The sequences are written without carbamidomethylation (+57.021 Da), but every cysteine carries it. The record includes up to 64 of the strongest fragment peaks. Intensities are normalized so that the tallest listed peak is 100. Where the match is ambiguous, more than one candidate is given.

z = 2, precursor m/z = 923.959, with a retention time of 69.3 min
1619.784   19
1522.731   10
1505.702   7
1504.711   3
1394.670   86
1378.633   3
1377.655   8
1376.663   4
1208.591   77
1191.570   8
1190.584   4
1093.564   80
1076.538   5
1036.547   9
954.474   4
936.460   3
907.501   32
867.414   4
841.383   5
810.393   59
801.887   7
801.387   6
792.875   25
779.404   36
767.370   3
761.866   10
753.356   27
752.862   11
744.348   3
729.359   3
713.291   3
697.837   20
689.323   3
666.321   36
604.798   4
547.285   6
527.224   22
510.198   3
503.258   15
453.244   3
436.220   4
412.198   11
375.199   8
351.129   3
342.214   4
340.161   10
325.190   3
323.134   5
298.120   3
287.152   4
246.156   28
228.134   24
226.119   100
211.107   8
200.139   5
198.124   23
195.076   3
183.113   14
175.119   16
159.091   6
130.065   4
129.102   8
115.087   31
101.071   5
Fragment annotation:
mz,ion
175.119,y1 +R
246.156,y2 +A
375.199,y3 +E
503.258,y4 +Q
666.321,y5 +Y
779.404,y6 +L
907.501,y7 +K
1036.547,y8 +E
1093.564,y9 +G
547.285,y9^2
1208.591,y10 +D
604.798,y10^2
1394.670,y11 +W
697.837,y11^2
1522.731,y12 +Q
761.866,y12^2
1619.784,y13 +P
810.393,y13^2
867.414,y14^2 +N
228.134,b2 +LN
325.190,b3 +P
453.244,b4 +Q
801.387,b13^2
1076.538,y9-NH3
1190.584,y10-H2O
1191.570,y10-NH3
1376.663,y11-H2O
1377.655,y11-NH3
689.323,y11-NH3^2
1504.711,y12-H2O
1505.702,y12-NH3
752.862,y12-H2O^2
753.356,y12-NH3^2
801.887,y13-NH3^2
211.107,b2-NH3
436.220,b4-NH3
792.875,b13-NH3^2
200.139,a2
198.124,internal PQ-CO
226.119,internal PQ
340.161,internal NPQ
412.198,internal PQW
527.224,internal PQWD
713.291,internal PQWDGE
101.071,imm Q
159.091,imm W
Putative IDs: {"LNPQWDGEKLYQEAR": "99%"}
Mods: none; Calculated monoisotopic mass: 1845.9010 Da; Protein match: Lactoperoxidase (LPO, P22079); Residues: 400-414; Organism: Homo sapiens; Measured neutral mass: 1845.903 Da

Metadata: The sample analysed here came from Homo sapiens. Proteins were subjected to digestion with trypsin. The experiment used HCD for fragmentation.